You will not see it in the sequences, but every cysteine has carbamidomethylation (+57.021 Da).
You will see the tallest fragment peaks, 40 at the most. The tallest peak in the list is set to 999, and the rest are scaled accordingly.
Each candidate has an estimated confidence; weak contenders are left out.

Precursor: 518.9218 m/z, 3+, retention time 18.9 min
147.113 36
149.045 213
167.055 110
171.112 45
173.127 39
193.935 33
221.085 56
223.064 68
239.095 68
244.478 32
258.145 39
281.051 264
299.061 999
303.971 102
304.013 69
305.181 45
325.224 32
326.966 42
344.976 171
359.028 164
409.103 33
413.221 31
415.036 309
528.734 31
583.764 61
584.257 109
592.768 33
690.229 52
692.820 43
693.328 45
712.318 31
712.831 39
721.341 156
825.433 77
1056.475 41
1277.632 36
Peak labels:
ion	m/z
y1	147.113
b2	171.112
b3	258.145
y3	305.181
y9++	528.734
y10-H2O++	583.764
y10-NH3++	584.257
y10++	592.768
y12++	692.820
y12++ iso1	693.328
y13-NH3++	712.831
y13++	721.341
y9	1056.475
Hits:
#1 LGSIQDQHQQDASK (confident)
Modified residues: none; Error: +0.1 ppm; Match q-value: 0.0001; Protein: Sarcolemma associated protein a isoform X1 (slmapa, A0ACD6B800); Location: 741-754

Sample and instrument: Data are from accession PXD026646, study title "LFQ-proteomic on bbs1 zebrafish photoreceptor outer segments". Species: Danio rerio. Study of the role of Bbs1/BBSome in zebrafish photoreceptor outer segment protein composition. Outer segments were mechanically isolated and sucrose-gradient enriched from adult (5 month) zygotic bbs1 mutants and wild-type sibling controls (4 pooled samples each) and analysed by label-free quantitative proteomics. Sample conditions: material: photoreceptor outer segments (retina); genotype: bbs1 knockout; time: adult, 5 months; extract: sucrose gradient enriched outer segments. Enzyme: trypsin. Measured on Q Exactive HF (HCD).